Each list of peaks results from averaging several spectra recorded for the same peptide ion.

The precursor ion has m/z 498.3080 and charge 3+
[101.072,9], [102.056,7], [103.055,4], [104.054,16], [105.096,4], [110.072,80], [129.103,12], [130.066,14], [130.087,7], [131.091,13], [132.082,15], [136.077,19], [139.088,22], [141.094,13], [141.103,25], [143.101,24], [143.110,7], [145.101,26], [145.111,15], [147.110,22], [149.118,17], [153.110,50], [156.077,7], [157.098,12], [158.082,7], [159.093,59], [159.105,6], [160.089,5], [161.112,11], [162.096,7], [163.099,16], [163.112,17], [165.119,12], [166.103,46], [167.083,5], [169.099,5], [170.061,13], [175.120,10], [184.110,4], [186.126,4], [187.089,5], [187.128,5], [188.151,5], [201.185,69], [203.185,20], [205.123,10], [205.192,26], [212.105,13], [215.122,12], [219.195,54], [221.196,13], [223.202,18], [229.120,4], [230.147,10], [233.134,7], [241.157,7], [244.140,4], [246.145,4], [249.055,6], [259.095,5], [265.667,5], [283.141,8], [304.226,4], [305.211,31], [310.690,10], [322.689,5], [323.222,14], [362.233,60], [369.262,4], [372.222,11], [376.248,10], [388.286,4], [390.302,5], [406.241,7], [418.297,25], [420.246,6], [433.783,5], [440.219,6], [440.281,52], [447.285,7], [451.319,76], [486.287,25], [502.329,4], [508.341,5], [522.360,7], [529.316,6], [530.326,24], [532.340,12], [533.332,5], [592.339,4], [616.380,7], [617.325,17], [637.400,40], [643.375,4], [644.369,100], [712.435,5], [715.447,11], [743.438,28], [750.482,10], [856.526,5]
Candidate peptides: {"(itraq8)-GPANVLWK(itraq8)": "99%"}
PTMs: an iTRAQ 8-plex tag on the N-terminus and an iTRAQ 8-plex tag on K8 | Elemental formula: C56[13C]14H113N17[15N]2O16 | Calculated mass: 1491.9023 Da | Share of listed intensity explained: 29% | Backbone bonds with an ion: 6 of 7 | Protein match: Penicillin-binding protein 1A (mrcA, P02918) | Position in protein: 318-325 | Residues the ladder does not order: P2-A3
Peaks accounted for:
ion	m/z
y1+	451.319
y2+	637.400
y3+	750.482
b1+	362.233
b3+	530.326
b4+	644.369
b5+	743.438
b6+	856.526
y2-NH3++	310.690
a3+	502.329
a4+	616.380
a5+	715.447
PAN internal	283.141
W immonium	159.093
cleaved tag	305.211

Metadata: Origin (species): Escherichia coli. MS/MS fragmentation: HCD.